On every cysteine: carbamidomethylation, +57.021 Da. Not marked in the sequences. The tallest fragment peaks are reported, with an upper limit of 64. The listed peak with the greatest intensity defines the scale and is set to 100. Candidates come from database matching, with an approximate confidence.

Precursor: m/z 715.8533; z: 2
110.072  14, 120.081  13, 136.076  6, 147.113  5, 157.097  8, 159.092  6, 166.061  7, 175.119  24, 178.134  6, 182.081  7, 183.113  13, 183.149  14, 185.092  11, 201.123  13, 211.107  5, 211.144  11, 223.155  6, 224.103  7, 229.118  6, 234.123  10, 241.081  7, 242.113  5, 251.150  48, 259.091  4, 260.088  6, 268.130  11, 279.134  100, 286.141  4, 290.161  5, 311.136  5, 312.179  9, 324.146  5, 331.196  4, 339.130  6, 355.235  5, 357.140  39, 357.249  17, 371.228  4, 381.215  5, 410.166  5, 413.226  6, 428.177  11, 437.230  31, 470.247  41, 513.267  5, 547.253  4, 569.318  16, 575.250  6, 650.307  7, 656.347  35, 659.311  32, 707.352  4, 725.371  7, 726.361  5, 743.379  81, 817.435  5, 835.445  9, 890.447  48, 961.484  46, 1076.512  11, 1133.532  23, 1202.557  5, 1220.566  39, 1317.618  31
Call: LPSGDAFSSVGTHR
Assignment confidence: confident, 99%
Also possible: none
PTMs: none
Elemental formula: C61H95N19O21
Theoretical neutral mass: 1429.6950 Da
Cleavages seen: 13 of 13
Organism: Homo sapiens
Fragment annotation:
* 110.072 = immonium H
* 120.081 = immonium F
* 157.097 = internal VG
* 175.119 = y1
* 183.149 = a2
* 185.092 = internal PS
* 211.144 = b2
* 224.103 = internal PSG-H2O
* 242.113 = internal PSG
* 260.088 = internal SGD
* 312.179 = y2
* 357.140 = internal PSGD
* 413.226 = y3
* 428.177 = internal PSGDA
* 470.247 = y4
* 569.318 = y5
* 575.250 = internal PSGDAF
* 650.307 = y13-H2O(2+)
* 656.347 = y6
* 659.311 = y13(2+)
* 725.371 = y7-H2O
* 743.379 = y7
* 890.447 = y8
* 961.484 = y9
* 1076.512 = y10
* 1133.532 = y11
* 1202.557 = y12-H2O
* 1220.566 = y12
* 1317.618 = y13

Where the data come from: This one is from Homo sapiens. For these spectra the fragmentation method was HCD.